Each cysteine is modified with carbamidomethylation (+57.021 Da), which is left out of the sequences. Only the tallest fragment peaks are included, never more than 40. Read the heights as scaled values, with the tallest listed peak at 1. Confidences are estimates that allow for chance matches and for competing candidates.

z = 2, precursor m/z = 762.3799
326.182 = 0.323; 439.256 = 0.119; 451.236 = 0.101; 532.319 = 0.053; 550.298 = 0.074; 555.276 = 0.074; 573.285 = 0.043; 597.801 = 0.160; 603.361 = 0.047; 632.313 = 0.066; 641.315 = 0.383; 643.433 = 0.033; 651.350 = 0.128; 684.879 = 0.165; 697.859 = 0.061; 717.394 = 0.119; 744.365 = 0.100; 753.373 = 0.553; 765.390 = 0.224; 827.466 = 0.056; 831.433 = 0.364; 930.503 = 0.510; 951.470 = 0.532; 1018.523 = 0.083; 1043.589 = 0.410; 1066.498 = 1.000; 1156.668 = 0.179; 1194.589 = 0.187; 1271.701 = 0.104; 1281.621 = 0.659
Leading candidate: EISKDWNTVFER [very high]
Calculated mass: 1522.7416 Da | Precursor error: +2.4 ppm | Intensity explained: 61% | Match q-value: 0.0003 | Measured neutral mass: 1522.745 Da | Residues the ladder does not order: F10-R12
Peak assignments:
mz,ion
451.236,y3
550.298,y4
651.350,y5
765.390,y6
951.470,y7
1066.498,y8
1194.589,y9
597.801,y9++
1281.621,y10
641.315,y10++
697.859,y11++
573.285,b5
632.313,y10-H2O++
555.276,b5-H2O
753.373,prec-H2O++

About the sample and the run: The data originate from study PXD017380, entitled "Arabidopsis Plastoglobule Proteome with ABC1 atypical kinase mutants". The sample derives from Arabidopsis thaliana. Proteolysis was carried out with trypsin. Instrument | Q Exactive.